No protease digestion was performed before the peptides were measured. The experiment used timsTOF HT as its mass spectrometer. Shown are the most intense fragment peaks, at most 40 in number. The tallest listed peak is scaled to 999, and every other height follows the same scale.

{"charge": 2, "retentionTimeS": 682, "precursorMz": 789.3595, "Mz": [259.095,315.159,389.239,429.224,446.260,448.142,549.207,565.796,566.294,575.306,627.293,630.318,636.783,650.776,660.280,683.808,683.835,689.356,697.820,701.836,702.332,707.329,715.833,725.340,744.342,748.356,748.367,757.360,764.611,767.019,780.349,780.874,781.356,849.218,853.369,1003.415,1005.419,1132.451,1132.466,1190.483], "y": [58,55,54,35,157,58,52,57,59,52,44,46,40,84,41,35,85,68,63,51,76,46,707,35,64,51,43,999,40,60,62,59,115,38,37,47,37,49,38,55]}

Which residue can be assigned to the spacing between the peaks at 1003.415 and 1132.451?
gap=129.036; residue=glutamate (E); residue mass=129.043

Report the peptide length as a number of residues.
The peptide is 13 residues long.

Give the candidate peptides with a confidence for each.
{"[Acetyl]-M[Oxidation]EEVRGENEGKLE": 0.99}

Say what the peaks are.
389.239 is y3 | 446.260 is y4 | 448.142 is b3 | 565.796 is y10++ | 566.294 is y10++ isotope | 575.306 is y5 | 630.318 is y11++ | 650.776 is b11-NH3++ | 689.356 is y6 | 707.329 is b12-NH3++ | 715.833 is b12++ | 757.360 is parent-CH4SO++ | 780.349 is parent-H2O++ | 1003.415 is b8 | 1132.451 is b9

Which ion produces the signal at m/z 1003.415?
m/z 1003.415 = b8; the first 8 residues (MEEVRGEN), charge 1+.

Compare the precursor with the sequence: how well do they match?
Calc. m/z 789.3592, error +0.3 ppm.

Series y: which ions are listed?
y3, y4, y5, y6, y10 and y11.

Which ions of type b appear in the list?
b3, b8, b9 and b12.